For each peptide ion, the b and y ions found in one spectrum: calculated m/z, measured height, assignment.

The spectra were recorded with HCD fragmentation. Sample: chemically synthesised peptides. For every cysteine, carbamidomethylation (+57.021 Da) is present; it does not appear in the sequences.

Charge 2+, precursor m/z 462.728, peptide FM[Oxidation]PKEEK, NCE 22
147.113 [0.07] "y1"
276.155 [0.17] "y2"
295.111 [0.35] "b2"
315.676 [0.01] "y5^2"
389.194 [0.08] "y6^2"
405.198 [0.03] "y3"
630.346 [1.00] "y5"
649.301 [0.15] "b5"
777.381 [0.03] "y6"
778.344 [0.06] "b6"

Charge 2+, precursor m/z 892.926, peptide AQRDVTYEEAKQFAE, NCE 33
148.060 [0.11] "y1"
200.103 [0.06] "b2"
356.204 [0.09] "b3"
366.166 [0.06] "y3"
417.709 [0.03] "b7^2"
471.231 [0.16] "b4"
482.230 [0.09] "b8^2"
494.225 [0.10] "y4"
546.751 [0.11] "b9^2"
570.299 [0.17] "b5"
582.270 [0.03] "b10^2"
622.320 [0.15] "y5"
646.318 [0.06] "b11^2"
671.347 [0.22] "b6"
693.357 [0.11] "y6"
710.347 [1.00] "b12^2"
783.881 [0.41] "b13^2"
793.378 [0.02] "y13^2"
819.400 [0.14] "b14^2"
822.399 [0.03] "y7"
834.410 [0.27] "b7"
951.442 [0.02] "y8"
963.453 [0.48] "b8"
1092.496 [0.80] "b9"
1114.505 [0.02] "y9"
1163.533 [0.84] "b10"
1215.553 [0.01] "y10"
1291.628 [0.63] "b11"
1419.686 [0.07] "b12"

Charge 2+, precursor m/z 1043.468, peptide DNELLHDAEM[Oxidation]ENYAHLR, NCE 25
175.119 [0.28] "y1"
288.203 [0.13] "y2"
359.120 [0.32] "b3"
425.262 [0.28] "y3"
472.204 [0.40] "b4"
496.299 [0.16] "y4"
585.288 [0.24] "b5"
722.347 [0.49] "b6"
751.328 [0.73] "y12^2"
773.405 [0.17] "y6"
807.870 [0.60] "y13^2"
837.374 [0.45] "b7"
864.412 [0.41] "y14^2"
908.411 [0.18] "b8"
928.933 [0.12] "y15^2"
985.955 [1.00] "y16^2"
1037.453 [0.23] "b9"
1178.526 [0.16] "y9"
1249.563 [0.57] "y10"
1364.590 [0.66] "y11"
1501.649 [0.63] "y12"
1590.638 [0.18] "b13"
1614.733 [0.20] "y13"
1661.675 [0.12] "b14"
1798.734 [0.16] "b15"
1911.818 [0.26] "b16"

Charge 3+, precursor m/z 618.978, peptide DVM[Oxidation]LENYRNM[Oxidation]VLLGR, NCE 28
175.119 [0.05] "y1"
215.103 [0.22] "b2"
232.140 [0.02] "y2"
345.224 [0.04] "y3"
362.138 [0.42] "b3"
458.309 [0.07] "y4"
475.222 [0.04] "b4"
487.782 [0.08] "y8^2"
557.377 [0.04] "y5"
569.313 [0.15] "y9^2"
604.265 [0.02] "b5"
626.335 [0.37] "y10^2"
690.856 [0.82] "y11^2"
747.398 [1.00] "y12^2"
812.397 [0.06] "b13^2"
820.916 [0.72] "y13^2"